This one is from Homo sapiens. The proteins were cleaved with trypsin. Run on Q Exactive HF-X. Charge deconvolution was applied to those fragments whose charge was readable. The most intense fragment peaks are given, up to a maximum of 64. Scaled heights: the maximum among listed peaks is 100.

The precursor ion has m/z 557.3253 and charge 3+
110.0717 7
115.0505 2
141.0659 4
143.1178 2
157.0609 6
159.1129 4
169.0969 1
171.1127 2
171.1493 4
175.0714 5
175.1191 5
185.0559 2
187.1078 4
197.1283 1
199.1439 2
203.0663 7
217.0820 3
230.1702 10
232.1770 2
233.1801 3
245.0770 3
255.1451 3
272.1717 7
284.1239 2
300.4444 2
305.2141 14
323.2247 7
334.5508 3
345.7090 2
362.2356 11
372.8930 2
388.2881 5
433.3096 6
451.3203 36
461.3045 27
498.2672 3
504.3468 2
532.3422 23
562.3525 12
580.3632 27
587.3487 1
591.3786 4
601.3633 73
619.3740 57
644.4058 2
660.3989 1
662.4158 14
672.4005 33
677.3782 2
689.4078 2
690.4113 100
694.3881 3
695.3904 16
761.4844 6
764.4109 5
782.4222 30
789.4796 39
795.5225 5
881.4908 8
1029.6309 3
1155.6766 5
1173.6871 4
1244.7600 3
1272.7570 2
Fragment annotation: 451.3203 = y1, 580.3632 = y2, 695.3904 = y3, 782.4222 = y4, 881.4908 = y5, 362.2356 = b1, 461.3045 = b2, 532.3422 = b3, 619.3740 = b4, 690.4113 = b5, 789.4796 = b6, 562.3525 = y2-H2O, 677.3782 = y3-H2O, 764.4109 = y4-H2O, 601.3633 = b4-H2O, 672.4005 = b5-H2O, 433.3096 = a2, 504.3468 = a3, 591.3786 = a4, 662.4158 = a5, 761.4844 = a6, 143.1178 = internal-VA-CO, 159.1129 = internal-VS-CO, 169.0969 = internal-VS-H2O, 171.1127 = internal-VA, 171.1493 = internal-VV-CO, 175.0714 = internal-SD-CO, 185.0559 = internal-SD-H2O, 187.1078 = internal-VS, 199.1439 = internal-VV, 203.0663 = internal-SD, 217.0820 = internal-DE-CO, 245.0770 = internal-DE, 305.2141 = cleaved tag
Proposed peptides:
* (tmtpro)-GVASAVVSDEK(tmtpro), probability 99%
PTMs: a TMTpro tag on the N-terminus and a TMTpro tag on K11 | Elemental formula: C60[13C]14H126N14[15N]4O24 | Monoisotopic mass: 1668.9543 Da | Precursor mass error: -0.2 ppm | Source protein: Titin (TTN, Q8WZ42) | Position in protein: 4238-4248 | Protein's organism: Homo sapiens | Measured neutral mass: 1668.954 Da